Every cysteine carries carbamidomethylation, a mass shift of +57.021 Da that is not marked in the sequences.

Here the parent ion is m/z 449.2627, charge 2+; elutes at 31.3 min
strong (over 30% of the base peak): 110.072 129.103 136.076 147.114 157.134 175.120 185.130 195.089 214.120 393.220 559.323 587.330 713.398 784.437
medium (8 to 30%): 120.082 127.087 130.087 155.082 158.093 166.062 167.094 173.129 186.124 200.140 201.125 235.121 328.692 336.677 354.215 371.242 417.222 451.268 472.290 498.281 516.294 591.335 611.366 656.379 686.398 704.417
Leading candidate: IAGPSTPVR
Estimated probability: 0.99
PTMs: none; Formula: C39H68N12O12; Monoisotopic mass: 896.5080 Da; Mass error: +3.2 ppm; Backbone bonds with an ion: 7 of 8; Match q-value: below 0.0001; From protein: Translation initiation factor IF-2, mitochondrial (IFM1, Q5A5B3); Residues: 468-476; Precursor neutral mass: 896.511 Da
Peak annotations: 157.134 -> a(2), 158.093 -> y(1)-17, 175.120 -> y(1), 185.130 -> b(2), 328.692 -> y(6)(2+), 354.215 -> y(3)-17, 371.242 -> y(3), 472.290 -> y(4), 559.323 -> y(5), 656.379 -> y(6), 713.398 -> y(7), 784.437 -> y(8)

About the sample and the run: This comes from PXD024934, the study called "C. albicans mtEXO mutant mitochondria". Derived from Candida albicans. Experimental condition: material: isolated mitochondria; extract: FASP trypsin digest. Cleaved with trypsin. Mass spectrometer LTQ Orbitrap Elite, fragmentation HCD.